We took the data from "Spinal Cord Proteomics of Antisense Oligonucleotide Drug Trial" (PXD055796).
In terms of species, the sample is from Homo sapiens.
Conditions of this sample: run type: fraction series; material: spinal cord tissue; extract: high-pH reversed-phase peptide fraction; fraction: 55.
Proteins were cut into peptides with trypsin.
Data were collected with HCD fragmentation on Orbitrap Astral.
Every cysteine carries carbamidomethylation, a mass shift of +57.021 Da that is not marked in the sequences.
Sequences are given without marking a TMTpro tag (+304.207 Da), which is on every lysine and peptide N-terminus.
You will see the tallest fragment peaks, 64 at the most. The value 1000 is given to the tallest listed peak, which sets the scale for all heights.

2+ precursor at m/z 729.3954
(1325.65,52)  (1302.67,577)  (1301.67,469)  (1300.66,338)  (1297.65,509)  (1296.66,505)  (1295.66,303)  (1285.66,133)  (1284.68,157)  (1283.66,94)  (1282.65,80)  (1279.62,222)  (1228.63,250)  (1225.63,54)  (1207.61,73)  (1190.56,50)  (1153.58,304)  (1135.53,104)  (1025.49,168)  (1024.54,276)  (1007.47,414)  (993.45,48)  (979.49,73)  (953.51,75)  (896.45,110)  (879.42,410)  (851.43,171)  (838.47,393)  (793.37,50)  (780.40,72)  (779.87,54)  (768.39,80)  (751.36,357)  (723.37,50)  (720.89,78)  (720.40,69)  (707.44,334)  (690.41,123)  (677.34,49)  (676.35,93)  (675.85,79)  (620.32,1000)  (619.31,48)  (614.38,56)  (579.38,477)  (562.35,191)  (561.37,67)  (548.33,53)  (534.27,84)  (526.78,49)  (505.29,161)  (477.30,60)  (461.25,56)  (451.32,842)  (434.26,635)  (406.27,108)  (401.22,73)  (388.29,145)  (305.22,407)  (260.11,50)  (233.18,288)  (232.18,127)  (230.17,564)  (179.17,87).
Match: EADMQQK - 99%
Modifications: only the fixed ones | Chemical formula: C49[13C]14H106N12[15N]4O20S | Explained intensity: 50% | Cleavages seen: 6 of 6 | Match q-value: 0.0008 | Source protein: Cytoplasmic dynein 1 intermediate chain 1 (DYNC1I1, O14576) | Residues: 36-42
Identified fragments:
620.32 b3
451.32 y1
434.26 b1
579.38 y2
1007.47 b6
879.42 b5
305.22 cleaved tag
838.47 y4
751.36 b4
707.44 y3
1024.54 y6
562.35 y2-17
851.43 a5
505.29 b2
690.41 y3-17
406.27 a1
720.89 p-17^2
953.51 y5
979.49 a6
720.40 p-18^2
561.37 y2-18
477.30 a2
260.11 internal MQ
723.37 a4